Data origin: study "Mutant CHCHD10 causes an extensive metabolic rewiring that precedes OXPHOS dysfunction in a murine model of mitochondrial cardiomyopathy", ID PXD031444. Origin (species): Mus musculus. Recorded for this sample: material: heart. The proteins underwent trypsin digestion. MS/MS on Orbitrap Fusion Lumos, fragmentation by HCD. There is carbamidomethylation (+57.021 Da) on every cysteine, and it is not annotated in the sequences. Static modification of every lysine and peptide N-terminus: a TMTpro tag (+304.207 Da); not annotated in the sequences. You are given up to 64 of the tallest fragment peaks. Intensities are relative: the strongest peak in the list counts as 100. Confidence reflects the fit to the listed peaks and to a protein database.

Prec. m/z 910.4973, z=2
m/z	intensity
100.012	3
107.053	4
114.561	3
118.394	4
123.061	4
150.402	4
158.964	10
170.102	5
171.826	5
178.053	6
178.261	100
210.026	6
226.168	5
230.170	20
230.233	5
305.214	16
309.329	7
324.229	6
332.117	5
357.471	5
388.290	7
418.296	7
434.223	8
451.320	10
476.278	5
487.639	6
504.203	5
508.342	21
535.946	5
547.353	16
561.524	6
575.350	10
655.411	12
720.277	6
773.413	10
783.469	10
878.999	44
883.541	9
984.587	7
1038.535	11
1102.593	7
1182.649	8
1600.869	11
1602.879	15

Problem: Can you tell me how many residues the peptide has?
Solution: The peptide is 11 residues long.

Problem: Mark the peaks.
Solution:
| m/z | ion |
|---|---|
| 451.32 | y1+ |
| 508.34 | y2+ |
| 655.41 | y3+ |
| 783.47 | y4+ |
| 476.28 | b2+ |
| 575.35 | b3+ |
| 773.41 | b5-CH4SO+ |
| 547.35 | a3+ |
| 305.21 | intact tag |

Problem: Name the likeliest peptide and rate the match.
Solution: NGVM[+15.9949]DTVQFGK
Conf.: very high